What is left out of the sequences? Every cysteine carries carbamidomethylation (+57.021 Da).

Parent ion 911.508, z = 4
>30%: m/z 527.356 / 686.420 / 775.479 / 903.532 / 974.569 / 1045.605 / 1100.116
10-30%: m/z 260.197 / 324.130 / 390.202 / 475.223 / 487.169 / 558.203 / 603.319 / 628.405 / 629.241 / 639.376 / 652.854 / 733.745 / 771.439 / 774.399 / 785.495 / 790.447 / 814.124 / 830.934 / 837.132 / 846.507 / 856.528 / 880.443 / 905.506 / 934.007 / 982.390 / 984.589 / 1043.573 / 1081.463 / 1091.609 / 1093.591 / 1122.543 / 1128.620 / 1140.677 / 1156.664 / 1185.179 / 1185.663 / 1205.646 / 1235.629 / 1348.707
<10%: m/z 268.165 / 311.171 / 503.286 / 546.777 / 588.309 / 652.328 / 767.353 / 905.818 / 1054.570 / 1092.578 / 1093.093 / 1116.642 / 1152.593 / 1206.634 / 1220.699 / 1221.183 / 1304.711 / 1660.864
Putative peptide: N[Deamidated]HAPIKDFPAIVNEIKPSILIGASAAAGAFTPAVLK
Chance of being right: 0.95
Next best: none in contention
Modified residues: deamidation on N1
Elemental formula: C169H272N42O47
Matched intensity: 63%
Organism: Psylliodes chrysocephalus
Precursor neutral mass: 3642.003 Da
Residues the ladder does not order: N1-A3, P4-A10, N13-E14, K16-I19, P32-V34, L35-K36
Identified fragments:
903.532 y9
1100.116 b20^2
974.569 y10
527.356 y5
1045.605 y11
775.479 y7
1043.573 b19^2
846.507 y8
774.399 b14^2
790.447 b22^3
1156.664 b21^2
652.854 b12^2
733.745 b20^3
628.405 y6
603.319 b11^2
1205.646 b11
260.197 y2
1185.663 y13-18
830.934 b15^2
771.439 b21^3
324.130 b3
814.124 b23^3
1185.179 b22^2
1128.620 b34^3
1091.609 b20-17^2
1220.699 b23^2
268.165 internal PAV
546.777 b10^2
1116.642 y12
1304.711 b12
1660.864 b15

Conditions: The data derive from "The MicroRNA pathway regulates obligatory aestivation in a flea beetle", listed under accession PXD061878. The sample is from Psylliodes chrysocephalus. Recorded for this sample: material: whole body, adult females (pool of 4). The protein sample was treated with trypsin for digestion. Mass spectrometer: Q Exactive. Fragmentation method: HCD.